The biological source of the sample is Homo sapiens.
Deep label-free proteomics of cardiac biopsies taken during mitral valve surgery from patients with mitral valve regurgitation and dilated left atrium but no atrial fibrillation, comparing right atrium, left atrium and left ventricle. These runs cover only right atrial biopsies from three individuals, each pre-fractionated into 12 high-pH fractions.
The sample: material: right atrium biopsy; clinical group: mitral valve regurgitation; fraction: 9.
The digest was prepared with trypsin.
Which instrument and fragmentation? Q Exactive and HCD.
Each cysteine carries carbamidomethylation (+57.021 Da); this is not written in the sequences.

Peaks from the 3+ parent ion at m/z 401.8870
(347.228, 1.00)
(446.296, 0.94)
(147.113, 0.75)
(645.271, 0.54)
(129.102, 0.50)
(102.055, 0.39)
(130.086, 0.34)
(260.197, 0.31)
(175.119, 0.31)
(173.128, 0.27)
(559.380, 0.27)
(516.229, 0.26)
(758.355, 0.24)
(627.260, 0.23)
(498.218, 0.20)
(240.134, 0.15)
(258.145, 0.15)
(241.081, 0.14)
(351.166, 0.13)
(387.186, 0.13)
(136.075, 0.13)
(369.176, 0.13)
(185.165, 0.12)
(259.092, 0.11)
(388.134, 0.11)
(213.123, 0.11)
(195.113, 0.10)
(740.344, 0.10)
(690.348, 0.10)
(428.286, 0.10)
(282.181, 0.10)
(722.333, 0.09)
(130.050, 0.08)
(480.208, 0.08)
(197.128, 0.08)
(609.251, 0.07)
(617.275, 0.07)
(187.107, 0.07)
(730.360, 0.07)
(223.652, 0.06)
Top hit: KEEEELVSLK - 0.80 / EKEEELVSLK - 0.15
These differ by one swap of neighbours.
Observed mass: 1202.639 Da
Annotation, taking the likeliest candidate:
(347.228, 1.00) [y3]
(446.296, 0.94) [y4]
(147.113, 0.75) [y1]
(645.271, 0.54) [b5]
(129.102, 0.50) [y1-H2O]
(102.055, 0.39) [immonium E]
(130.086, 0.34) [y1-NH3]
(260.197, 0.31) [y2]
(175.119, 0.31) [none]
(173.128, 0.27) [none]
(559.380, 0.27) [y5]
(516.229, 0.26) [b4]
(758.355, 0.24) [b6]
(627.260, 0.23) [b5-H2O]
(498.218, 0.20) [b4-H2O]
(240.134, 0.15) [b2-H2O]
(258.145, 0.15) [b2]
(241.081, 0.14) [int(EE-H2O)]
(351.166, 0.13) [none]
(387.186, 0.13) [b3]
(136.075, 0.13) [none]
(369.176, 0.13) [b3-H2O]
(185.165, 0.12) [none]
(259.092, 0.11) [int(EE)]
(388.134, 0.11) [int(EEE)]
(213.123, 0.11) [none]
(195.113, 0.10) [none]
(740.344, 0.10) [b6-H2O]
(690.348, 0.10) [none]
(428.286, 0.10) [y4-H2O]
(282.181, 0.10) [none]
(722.333, 0.09) [none]
(130.050, 0.08) [none]
(480.208, 0.08) [none]
(197.128, 0.08) [none]
(609.251, 0.07) [none]
(617.275, 0.07) [a5]
(187.107, 0.07) [int(VS)]
(730.360, 0.07) [a6]
(223.652, 0.06) [y4++]